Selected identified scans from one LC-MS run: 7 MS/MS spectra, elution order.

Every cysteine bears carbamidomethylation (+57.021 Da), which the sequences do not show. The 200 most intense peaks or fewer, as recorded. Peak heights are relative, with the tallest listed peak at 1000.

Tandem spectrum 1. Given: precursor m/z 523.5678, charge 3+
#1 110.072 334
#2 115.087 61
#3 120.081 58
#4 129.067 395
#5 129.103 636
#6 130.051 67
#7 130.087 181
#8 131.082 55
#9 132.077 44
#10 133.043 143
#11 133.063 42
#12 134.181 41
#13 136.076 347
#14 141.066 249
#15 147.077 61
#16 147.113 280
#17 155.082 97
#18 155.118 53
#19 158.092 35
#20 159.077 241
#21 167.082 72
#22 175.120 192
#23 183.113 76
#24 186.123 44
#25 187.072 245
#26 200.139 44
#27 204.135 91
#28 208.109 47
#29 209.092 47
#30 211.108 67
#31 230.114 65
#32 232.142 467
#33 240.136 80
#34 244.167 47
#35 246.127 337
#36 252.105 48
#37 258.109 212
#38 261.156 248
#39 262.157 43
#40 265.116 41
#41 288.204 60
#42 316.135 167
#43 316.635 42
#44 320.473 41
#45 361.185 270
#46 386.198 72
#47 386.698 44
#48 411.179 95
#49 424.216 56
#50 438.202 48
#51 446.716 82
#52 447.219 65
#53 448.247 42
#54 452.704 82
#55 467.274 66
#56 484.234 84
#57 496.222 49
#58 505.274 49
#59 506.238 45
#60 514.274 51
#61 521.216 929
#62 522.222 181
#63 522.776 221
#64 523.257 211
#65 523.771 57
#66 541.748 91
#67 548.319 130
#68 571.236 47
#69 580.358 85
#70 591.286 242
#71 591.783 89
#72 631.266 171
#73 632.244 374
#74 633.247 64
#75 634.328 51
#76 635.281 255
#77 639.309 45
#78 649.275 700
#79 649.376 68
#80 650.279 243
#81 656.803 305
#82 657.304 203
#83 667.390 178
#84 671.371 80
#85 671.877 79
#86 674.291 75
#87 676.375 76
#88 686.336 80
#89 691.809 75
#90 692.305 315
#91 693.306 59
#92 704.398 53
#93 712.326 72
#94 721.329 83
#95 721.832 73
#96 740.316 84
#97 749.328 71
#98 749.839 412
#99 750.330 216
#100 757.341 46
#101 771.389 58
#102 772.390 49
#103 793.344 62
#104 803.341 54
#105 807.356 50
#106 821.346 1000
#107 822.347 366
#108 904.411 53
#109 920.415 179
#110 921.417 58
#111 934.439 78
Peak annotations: 175.120: y1 +R, 232.142: y2 +G, 361.185: y3 +E, 521.216: y4 +C, 649.275: y5 +Q, 691.809: y11++, 749.328: y12++ +D, 187.072: b2 +AD, 692.305: b6, 821.346: b7 +E, 411.179: b7++, 920.415: b8 +V, 158.092: y1-NH3, 252.105: y4-H2O++, 631.266: y5-H2O, 632.244: y5-NH3, 316.135: y5-H2O++, 740.316: y12-H2O++, 674.291: b6-H2O, 803.341: b7-H2O, 159.077: a2, 506.238: internal-GRYE, 133.043: imm(C(cam)), 136.076: imm(Y), 316.635: y5-H2O++ iso1, 522.222: y4 iso1, 633.247: y5-NH3 iso1, 650.279: y5 iso1, 693.306: b6 iso1, 822.347: b7 iso1, 921.417: b8 iso1
Putative IDs: {"ADGRYEEVQCEGR": "confident"}
Species: Nematostella vectensis
Stretches of unproven order: G3-E6

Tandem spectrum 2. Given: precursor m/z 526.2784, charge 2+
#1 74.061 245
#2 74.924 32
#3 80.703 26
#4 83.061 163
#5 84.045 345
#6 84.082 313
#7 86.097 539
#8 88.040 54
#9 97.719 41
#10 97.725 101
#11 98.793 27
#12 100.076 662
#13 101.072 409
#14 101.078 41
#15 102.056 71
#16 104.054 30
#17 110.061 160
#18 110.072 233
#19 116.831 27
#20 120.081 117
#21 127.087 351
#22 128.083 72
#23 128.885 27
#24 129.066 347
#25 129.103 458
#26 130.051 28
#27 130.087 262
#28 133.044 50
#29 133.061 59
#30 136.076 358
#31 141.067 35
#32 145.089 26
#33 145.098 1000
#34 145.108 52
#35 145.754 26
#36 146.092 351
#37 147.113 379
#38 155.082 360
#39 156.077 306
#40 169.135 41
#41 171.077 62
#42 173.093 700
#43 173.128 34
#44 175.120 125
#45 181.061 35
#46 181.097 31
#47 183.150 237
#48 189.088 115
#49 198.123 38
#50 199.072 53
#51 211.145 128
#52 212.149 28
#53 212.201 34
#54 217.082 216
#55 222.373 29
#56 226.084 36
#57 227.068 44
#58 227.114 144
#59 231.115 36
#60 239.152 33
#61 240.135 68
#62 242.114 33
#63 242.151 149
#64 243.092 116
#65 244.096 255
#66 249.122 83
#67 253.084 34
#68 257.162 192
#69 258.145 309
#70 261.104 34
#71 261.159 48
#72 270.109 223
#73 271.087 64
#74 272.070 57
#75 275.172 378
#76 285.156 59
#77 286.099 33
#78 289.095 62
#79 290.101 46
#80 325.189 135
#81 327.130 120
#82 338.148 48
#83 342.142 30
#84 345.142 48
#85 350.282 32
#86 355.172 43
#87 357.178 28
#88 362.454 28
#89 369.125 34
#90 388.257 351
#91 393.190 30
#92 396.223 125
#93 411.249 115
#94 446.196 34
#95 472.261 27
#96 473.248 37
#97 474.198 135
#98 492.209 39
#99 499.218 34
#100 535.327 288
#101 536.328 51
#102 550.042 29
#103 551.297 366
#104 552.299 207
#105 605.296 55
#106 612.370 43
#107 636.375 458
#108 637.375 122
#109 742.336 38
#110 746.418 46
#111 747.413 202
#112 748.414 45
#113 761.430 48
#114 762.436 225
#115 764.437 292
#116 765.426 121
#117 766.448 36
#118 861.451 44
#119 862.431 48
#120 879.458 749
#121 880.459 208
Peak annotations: 147.113: y1 +K, 275.172: y2 +Q, 388.257: y3 +L, 535.327: y4 +F, 636.375: y5 +T, 764.437: y6 +Q, 879.458: y7 +D, 173.093: b2 +AT, 129.103: y1-H2O, 130.087: y1-NH3, 257.162: y2-H2O, 258.145: y2-NH3, 746.418: y6-H2O, 747.413: y6-NH3, 861.451: y7-H2O, 862.431: y7-NH3, 155.082: b2-H2O, 270.109: b3-H2O, 499.218: b5-H2O, 145.098: a2, 189.088: internal-TD-CO, 199.072: internal-TD-H2O, 217.082: internal-TD, 231.115: internal-TF-H2O, 242.151: internal-LQ, 244.096: internal-DQ, 249.122: internal-TF, 261.159: internal-FL, 327.130: internal-TDQ-H2O, 345.142: internal-TDQ, 492.209: internal-DQTF, 74.061: imm(T), 84.045: imm(Q-NH3), 84.082: imm(K-NH3), 86.097: imm(L/I), 88.040: imm(D), 101.072: imm(Q), 120.081: imm(F), 536.328: y4 iso1, 637.375: y5 iso1, 748.414: y6-NH3 iso1, 880.459: y7 iso1
Putative IDs: {"ATDQTFLQK": "confident"}
Species: Nematostella vectensis
Stretches of unproven order: A1-T2

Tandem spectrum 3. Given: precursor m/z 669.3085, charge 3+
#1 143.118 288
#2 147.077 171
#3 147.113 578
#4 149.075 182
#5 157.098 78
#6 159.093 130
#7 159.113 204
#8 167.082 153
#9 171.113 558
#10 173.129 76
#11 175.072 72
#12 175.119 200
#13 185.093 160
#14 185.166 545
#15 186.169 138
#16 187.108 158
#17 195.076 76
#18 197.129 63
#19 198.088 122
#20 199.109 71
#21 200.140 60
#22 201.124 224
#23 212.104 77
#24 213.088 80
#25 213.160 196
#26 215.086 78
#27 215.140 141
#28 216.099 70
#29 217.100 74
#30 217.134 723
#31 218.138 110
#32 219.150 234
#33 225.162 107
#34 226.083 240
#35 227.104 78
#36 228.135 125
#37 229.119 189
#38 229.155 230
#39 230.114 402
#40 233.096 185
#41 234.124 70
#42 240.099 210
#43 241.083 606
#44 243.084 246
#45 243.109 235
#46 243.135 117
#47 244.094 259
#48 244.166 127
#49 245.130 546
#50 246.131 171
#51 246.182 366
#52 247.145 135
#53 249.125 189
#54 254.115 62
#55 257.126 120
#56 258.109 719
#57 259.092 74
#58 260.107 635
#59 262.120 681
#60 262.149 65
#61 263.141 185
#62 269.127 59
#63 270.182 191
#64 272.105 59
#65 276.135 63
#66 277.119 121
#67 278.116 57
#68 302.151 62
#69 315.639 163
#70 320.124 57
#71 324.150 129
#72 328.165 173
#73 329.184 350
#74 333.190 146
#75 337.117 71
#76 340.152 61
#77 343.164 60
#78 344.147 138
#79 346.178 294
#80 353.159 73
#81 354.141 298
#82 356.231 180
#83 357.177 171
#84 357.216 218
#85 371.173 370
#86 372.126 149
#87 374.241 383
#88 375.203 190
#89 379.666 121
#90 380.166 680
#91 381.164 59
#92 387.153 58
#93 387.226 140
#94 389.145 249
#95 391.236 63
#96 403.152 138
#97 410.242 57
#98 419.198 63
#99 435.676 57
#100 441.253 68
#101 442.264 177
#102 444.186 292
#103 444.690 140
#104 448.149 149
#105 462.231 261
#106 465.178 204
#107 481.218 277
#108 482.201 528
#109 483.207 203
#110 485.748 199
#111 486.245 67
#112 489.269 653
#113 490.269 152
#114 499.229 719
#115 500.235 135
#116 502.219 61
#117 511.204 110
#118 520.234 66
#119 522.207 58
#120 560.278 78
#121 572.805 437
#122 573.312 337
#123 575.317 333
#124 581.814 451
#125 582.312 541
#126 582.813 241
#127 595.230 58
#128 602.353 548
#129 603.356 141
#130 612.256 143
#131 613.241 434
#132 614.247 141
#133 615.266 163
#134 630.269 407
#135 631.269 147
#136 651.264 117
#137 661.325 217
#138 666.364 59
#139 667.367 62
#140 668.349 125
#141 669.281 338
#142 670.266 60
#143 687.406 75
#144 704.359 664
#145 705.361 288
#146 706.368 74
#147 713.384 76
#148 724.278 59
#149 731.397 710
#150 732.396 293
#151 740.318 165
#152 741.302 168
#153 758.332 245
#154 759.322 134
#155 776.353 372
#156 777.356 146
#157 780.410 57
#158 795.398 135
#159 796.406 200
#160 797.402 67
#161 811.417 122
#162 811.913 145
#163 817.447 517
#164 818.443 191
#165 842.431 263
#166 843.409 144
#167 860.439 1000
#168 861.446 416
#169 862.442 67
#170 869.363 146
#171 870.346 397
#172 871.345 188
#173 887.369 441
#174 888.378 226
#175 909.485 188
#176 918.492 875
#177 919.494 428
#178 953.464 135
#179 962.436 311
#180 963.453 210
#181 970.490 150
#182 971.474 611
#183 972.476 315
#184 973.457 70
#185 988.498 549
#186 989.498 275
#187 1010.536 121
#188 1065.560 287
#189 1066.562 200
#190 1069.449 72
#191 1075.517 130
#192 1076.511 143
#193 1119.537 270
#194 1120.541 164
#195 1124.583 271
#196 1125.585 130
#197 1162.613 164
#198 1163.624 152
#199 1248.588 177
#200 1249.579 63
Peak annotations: 147.113: y1 +K, 246.182: y2 +V, 374.241: y3 +Q, 489.269: y4 +D, 602.353: y5 +L, 731.397: y6 +E, 860.439: y7 +E, 988.498: y8 +Q, 1119.537: y9 +M, 560.278: y9++, 1248.588: y10 +E, 243.109: b2 +QN, 371.173: b3 +Q, 499.229: b4 +Q, 630.269: b5 +M, 758.332: b6 +Q, 887.369: b7 +E, 229.155: y2-NH3, 356.231: y3-H2O, 357.216: y3-NH3, 713.384: y6-H2O, 842.431: y7-H2O, 843.409: y7-NH3, 970.490: y8-H2O, 971.474: y8-NH3, 485.748: y8-H2O++, 226.083: b2-NH3, 353.159: b3-H2O, 354.141: b3-NH3, 481.218: b4-H2O, 482.201: b4-NH3, 612.256: b5-H2O, 613.241: b5-NH3, 740.318: b6-H2O, 741.302: b6-NH3, 869.363: b7-H2O, 870.346: b7-NH3, 343.164: internal-DQV, 357.177: internal-LDQ, 387.153: internal-QEE, 500.235: internal-QEEL, 483.207: b4-NH3 iso1, 486.245: y8-H2O++ iso1, 490.269: y4 iso1, 603.356: y5 iso1, 614.247: b5-NH3 iso1, 631.269: b5 iso1, 732.396: y6 iso1, 861.446: y7 iso1, 862.442: y7 iso2, 871.345: b7-NH3 iso1, 888.378: b7 iso1, 972.476: y8-NH3 iso1, 989.498: y8 iso1, 1120.541: y9 iso1
Putative IDs: {"QNQQMQEMQEELDQVK": "confident"}
Species: Nematostella vectensis
Stretches of unproven order: Q1-N2

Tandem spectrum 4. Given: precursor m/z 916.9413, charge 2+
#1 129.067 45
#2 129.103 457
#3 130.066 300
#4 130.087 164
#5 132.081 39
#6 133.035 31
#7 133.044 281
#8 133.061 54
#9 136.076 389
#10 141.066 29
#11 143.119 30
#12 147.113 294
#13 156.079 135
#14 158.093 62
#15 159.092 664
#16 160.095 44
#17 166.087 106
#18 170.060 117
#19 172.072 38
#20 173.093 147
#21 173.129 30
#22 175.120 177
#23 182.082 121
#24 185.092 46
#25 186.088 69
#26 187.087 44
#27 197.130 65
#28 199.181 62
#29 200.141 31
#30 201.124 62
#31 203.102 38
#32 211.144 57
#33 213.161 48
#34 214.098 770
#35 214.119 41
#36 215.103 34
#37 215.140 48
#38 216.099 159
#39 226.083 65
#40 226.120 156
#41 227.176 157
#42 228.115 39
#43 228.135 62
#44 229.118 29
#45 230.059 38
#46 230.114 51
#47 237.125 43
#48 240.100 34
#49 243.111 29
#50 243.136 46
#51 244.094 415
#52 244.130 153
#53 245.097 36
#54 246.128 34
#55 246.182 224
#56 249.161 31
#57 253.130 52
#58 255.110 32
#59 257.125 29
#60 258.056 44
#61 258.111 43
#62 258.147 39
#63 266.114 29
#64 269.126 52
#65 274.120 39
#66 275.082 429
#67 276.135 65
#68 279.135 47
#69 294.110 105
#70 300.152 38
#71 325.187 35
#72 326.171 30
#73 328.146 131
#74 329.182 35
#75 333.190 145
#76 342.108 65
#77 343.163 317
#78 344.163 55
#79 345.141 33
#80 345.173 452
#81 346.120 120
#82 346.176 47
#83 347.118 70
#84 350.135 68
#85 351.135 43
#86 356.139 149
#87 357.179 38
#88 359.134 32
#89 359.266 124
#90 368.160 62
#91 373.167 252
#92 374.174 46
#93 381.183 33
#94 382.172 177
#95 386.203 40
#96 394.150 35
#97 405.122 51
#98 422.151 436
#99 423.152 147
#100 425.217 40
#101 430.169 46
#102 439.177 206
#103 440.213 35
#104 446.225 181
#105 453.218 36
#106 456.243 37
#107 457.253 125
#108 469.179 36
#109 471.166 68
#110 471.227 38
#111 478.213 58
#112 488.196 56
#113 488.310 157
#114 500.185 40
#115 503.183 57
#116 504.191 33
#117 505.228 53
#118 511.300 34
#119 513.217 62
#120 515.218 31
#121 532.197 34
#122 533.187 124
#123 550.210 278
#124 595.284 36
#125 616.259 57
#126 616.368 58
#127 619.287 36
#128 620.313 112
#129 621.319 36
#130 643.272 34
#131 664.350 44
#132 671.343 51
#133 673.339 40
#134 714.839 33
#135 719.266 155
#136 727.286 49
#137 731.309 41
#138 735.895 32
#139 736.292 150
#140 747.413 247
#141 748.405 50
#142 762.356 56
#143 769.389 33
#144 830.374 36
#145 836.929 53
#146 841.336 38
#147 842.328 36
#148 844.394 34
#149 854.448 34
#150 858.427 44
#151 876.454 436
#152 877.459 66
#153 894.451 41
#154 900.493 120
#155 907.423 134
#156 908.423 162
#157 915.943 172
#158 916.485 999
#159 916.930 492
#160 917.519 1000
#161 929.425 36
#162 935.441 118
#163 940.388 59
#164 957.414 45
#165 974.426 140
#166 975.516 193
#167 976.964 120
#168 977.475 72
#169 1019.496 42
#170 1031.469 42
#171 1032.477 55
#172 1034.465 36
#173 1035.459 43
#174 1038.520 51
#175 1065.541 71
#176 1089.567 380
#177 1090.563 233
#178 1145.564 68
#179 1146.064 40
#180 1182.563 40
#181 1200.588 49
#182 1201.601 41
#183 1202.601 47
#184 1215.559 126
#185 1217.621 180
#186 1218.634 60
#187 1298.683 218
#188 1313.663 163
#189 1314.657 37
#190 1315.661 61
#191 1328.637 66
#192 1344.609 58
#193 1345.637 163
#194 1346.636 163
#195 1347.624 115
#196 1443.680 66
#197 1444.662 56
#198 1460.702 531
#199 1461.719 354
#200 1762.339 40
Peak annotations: 147.113: y1 +K, 246.182: y2 +V, 359.266: y3 +I, 488.310: y4 +E, 616.368: y5 +Q, 747.413: y6 +M, 876.454: y7 +E, 975.516: y8 +V, 1089.567: y9 +N, 1217.621: y10 +Q, 673.339: y11++ +Q, 1460.702: y12 +D, 373.167: b2 +WW, 488.196: b3 +D, 616.259: b4 +Q, 129.103: y1-H2O, 130.087: y1-NH3, 1200.588: y10-NH3, 1443.680: y12-NH3, 727.286: b5-NH3, 841.336: b6-NH3, 940.388: b7-NH3, 345.173: a2, 908.423: parent-NH3++, 343.163: internal-NVE, 159.092: imm(W), 160.095: imm(W) iso1, 344.163: internal-NVE iso1, 346.176: a2 iso1, 877.459: y7 iso1, 1090.563: y9 iso1, 1201.601: y10-NH3 iso1, 1202.601: y10-NH3 iso2, 1218.634: y10 iso1
Putative IDs: {"WWDQQNVEMQEIVK": "confident"}
Species: Nematostella vectensis
Stretches of unproven order: none

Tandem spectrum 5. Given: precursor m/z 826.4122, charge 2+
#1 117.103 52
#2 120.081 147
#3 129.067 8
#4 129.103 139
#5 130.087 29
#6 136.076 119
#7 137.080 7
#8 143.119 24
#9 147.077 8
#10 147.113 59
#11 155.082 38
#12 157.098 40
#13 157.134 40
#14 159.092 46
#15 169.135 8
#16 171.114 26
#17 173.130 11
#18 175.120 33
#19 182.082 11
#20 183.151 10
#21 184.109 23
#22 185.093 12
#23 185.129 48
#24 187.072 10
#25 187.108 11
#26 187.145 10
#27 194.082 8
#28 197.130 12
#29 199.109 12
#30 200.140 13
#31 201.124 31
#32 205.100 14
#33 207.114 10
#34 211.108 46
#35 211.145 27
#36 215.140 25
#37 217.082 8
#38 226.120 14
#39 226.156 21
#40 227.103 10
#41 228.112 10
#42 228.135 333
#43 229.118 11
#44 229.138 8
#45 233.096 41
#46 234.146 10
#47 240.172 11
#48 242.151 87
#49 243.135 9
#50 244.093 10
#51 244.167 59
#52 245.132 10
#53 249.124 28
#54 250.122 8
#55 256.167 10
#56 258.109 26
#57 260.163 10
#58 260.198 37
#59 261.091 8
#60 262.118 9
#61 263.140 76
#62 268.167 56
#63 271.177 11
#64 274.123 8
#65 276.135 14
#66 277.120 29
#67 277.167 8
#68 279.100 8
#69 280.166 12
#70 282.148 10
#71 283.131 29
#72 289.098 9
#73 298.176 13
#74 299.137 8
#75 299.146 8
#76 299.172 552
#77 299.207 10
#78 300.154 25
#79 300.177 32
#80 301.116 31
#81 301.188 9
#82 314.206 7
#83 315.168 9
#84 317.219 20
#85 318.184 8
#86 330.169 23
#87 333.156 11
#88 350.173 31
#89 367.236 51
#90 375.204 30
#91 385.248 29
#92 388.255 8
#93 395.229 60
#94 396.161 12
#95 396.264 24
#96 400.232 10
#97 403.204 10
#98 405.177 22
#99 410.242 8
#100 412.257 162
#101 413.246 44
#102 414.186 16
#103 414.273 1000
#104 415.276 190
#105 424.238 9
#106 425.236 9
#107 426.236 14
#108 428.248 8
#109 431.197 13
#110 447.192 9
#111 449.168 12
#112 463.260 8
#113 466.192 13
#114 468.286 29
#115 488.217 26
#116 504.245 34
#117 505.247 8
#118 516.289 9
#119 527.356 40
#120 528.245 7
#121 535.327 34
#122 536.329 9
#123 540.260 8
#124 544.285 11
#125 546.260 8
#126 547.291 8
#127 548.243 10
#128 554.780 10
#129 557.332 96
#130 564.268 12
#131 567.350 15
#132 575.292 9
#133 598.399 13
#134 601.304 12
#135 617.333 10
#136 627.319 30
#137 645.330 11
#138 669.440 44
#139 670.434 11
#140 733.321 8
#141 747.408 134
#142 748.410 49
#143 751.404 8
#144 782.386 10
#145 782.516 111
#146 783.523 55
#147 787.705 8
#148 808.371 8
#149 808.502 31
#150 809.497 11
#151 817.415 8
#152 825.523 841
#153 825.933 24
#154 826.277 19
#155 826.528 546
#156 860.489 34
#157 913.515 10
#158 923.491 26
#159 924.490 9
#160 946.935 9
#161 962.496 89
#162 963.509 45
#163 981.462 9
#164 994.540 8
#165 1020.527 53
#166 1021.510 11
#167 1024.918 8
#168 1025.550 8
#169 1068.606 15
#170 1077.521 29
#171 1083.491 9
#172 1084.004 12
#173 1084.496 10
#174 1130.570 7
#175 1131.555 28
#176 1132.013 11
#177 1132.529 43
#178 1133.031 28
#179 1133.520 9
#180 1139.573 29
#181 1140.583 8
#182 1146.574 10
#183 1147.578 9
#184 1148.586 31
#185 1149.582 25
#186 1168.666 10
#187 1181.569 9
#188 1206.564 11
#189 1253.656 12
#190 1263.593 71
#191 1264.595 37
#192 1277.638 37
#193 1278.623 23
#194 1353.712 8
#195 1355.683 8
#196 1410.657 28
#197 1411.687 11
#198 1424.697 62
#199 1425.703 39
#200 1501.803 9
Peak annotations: 147.113: y1 +K, 260.198: y2 +I, 388.255: y3 +Q, 535.327: y4 +F, 747.408: y6 +PD, 860.489: y7 +L, 1020.527: y8 +C, 1148.586: y9 +Q, 1277.638: y10 +E, 1424.697: y11 +F, 228.135: b2 +VQ, 375.204: b3 +F, 504.245: b4 +E, 129.103: y1-H2O, 130.087: y1-NH3, 1130.570: y9-H2O, 1131.555: y9-NH3, 211.108: b2-NH3, 200.140: a2, 817.415: parent-H2O++, 405.177: internal-QFE, 488.217: internal-PDFQ, 601.304: internal-PDFQI, 120.081: imm(F), 229.138: b2 iso1, 505.247: b4 iso1, 536.329: y4 iso1, 748.410: y6 iso1, 1149.582: y9 iso1, 1425.703: y11 iso1
Putative IDs: {"VQFEQCLPDFQIK": "probable"}
Species: Nematostella vectensis
Stretches of unproven order: V1-Q2, P8-D9

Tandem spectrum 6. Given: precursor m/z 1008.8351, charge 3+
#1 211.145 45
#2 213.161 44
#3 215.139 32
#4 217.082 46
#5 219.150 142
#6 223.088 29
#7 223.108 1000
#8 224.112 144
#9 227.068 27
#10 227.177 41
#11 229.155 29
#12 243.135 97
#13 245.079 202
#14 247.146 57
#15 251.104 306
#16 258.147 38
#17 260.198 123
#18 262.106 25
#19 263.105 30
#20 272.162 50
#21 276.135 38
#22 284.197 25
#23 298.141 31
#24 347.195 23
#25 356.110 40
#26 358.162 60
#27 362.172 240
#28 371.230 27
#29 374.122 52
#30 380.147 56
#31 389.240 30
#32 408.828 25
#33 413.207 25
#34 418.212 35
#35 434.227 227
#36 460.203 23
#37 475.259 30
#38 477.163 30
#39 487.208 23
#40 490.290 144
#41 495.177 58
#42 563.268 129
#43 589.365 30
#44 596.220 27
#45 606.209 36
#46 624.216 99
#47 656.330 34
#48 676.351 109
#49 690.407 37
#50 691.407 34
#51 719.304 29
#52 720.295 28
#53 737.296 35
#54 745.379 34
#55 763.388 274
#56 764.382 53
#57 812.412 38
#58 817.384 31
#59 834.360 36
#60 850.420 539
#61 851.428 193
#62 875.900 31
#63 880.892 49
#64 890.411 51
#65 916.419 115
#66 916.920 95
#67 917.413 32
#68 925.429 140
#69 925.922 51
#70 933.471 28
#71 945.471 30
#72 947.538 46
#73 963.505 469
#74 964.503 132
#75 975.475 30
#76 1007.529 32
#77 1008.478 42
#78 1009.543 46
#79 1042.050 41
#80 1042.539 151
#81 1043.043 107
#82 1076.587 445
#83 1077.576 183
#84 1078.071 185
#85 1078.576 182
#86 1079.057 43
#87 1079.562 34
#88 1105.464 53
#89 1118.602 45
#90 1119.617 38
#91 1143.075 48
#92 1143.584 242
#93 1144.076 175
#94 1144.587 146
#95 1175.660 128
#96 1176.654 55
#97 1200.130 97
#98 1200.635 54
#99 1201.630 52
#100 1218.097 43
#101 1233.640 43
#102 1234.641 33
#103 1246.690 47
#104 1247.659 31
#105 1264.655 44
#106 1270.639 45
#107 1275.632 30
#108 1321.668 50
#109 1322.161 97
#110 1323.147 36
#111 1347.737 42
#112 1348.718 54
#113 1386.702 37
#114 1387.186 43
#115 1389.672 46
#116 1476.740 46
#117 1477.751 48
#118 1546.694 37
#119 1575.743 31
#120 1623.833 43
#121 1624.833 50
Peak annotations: 347.195: y3 +AEK, 434.227: y4 +S, 563.268: y5 +E, 676.351: y6 +L, 763.388: y7 +S, 850.420: y8 +S, 963.505: y9 +L, 1076.587: y10 +L, 1175.660: y11 +V, 1246.690: y12 +A, 1347.737: y13 +T, 1218.097: y23++, 1275.632: y24++ +D, 1389.672: y26++ +DL, 247.146: b2 +VF, 362.172: b3 +D, 475.259: b4 +L, 834.360: b7 +DED, 1105.464: b10 +DGV, 925.429: b17++, 258.147: y2-H2O, 745.379: y7-H2O, 1323.147: y25-H2O++, 880.892: b16-H2O++, 916.419: b17-H2O++, 1079.057: b20-H2O++, 219.150: a2, 213.161: internal-VL, 215.139: internal-LT, 217.082: internal-ES, 227.068: internal-DE-H2O, 227.177: internal-LL, 243.135: internal-EL, 245.079: internal-DE, 263.105: internal-FD, 272.162: internal-TAV, 284.197: internal-AVL, 358.162: internal-LDE, 460.203: internal-SKDE, 851.428: y8 iso1, 916.920: b17-H2O++ iso1, 964.503: y9 iso1, 1079.562: b20-H2O++ iso1, 1176.654: y11 iso1
Putative IDs: {"VFDLDEDDGVSKDELTAVLLSSLESAEK": "confident"}
Species: Nematostella vectensis
Stretches of unproven order: V1-F2, E6-D7, D8-V10, S11-L15, A26-K28

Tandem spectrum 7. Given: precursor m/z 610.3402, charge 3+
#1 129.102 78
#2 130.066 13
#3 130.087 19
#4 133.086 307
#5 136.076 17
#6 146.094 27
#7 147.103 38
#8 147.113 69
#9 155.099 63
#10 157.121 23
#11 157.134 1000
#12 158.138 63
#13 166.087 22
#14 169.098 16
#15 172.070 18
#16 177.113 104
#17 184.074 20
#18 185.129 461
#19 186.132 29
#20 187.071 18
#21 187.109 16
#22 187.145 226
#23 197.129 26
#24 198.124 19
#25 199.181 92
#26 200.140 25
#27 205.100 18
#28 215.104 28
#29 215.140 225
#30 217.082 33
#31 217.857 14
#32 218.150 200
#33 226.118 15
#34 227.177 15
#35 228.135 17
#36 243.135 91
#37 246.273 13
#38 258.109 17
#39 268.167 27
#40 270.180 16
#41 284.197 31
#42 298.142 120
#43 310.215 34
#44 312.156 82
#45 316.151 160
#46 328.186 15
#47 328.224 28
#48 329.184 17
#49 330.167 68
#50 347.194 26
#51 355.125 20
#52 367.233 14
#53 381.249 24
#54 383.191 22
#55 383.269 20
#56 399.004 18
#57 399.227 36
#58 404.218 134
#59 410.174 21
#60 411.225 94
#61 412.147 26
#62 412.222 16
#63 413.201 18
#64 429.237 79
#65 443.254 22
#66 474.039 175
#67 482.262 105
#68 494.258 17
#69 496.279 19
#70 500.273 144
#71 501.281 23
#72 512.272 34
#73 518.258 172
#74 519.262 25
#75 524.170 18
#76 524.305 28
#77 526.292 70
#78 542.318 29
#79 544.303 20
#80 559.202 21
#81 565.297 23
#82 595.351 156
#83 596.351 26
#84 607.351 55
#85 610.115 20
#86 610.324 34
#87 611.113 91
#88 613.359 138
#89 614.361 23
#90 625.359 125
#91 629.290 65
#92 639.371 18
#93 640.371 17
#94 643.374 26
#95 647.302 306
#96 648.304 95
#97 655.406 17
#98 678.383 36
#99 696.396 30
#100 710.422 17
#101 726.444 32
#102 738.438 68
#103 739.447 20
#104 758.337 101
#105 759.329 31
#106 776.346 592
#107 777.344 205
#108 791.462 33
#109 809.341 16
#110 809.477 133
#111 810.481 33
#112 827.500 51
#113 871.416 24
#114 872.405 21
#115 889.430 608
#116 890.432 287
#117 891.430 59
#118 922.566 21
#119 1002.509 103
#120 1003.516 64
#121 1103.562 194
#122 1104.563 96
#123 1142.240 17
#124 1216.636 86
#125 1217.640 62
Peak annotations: 147.113: y1 +K, 218.150: y2 +A, 347.194: y3 +E, 404.218: y4 +G, 518.258: y5 +N, 647.302: y6 +E, 776.346: y7 +E, 889.430: y8 +I, 1002.509: y9 +I, 1103.562: y10 +T, 1216.636: y11 +I, 185.129: b2 +AI, 284.197: b3 +V, 399.227: b4 +D, 500.273: b5 +T, 613.359: b6 +I, 726.444: b7 +I, 129.102: y1-H2O, 130.087: y1-NH3, 200.140: y2-H2O, 329.184: y3-H2O, 330.167: y3-NH3, 629.290: y6-H2O, 758.337: y7-H2O, 871.416: y8-H2O, 872.405: y8-NH3, 482.262: b5-H2O, 595.351: b6-H2O, 809.477: b8-H2O, 922.566: b9-H2O, 157.134: a2, 172.070: internal-NG, 187.071: internal-GE, 187.109: internal-VD-CO, 187.145: internal-TI-CO, 197.129: internal-TI-H2O, 199.181: internal-II-CO, 215.104: internal-VD, 215.140: internal-TI, 217.082: internal-DT, 227.177: internal-II, 243.135: internal-IE, 258.109: internal-GEA, 298.142: internal-VDT-H2O, 310.215: internal-TII-H2O, 316.151: internal-VDT, 328.186: internal-IVD, 328.224: internal-TII, 429.237: internal-IVDT, 443.254: internal-DTII, 158.138: a2 iso1, 186.132: b2 iso1, 501.281: b5 iso1, 519.262: y5 iso1, 596.351: b6-H2O iso1, 614.361: b6 iso1, 648.304: y6 iso1, 777.344: y7 iso1, 810.481: b8-H2O iso1, 890.432: y8 iso1, 891.430: y8 iso2, 1003.516: y9 iso1, 1104.563: y10 iso1, 1217.640: y11 iso1
Putative IDs: {"AIVDTIITIIEENGEAK": "confident"}
Species: Nematostella vectensis
Stretches of unproven order: A1-I2

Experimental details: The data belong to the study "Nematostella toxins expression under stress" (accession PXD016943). Taxon: Nematostella vectensis. Experimental condition: material: whole polyps (3 females pooled); strain: North Carolina population; treatment: control (20 °C, normal conditions). The protein sample was treated with trypsin for digestion. Fragmentation was carried out by HCD, with Q Exactive as the instrument.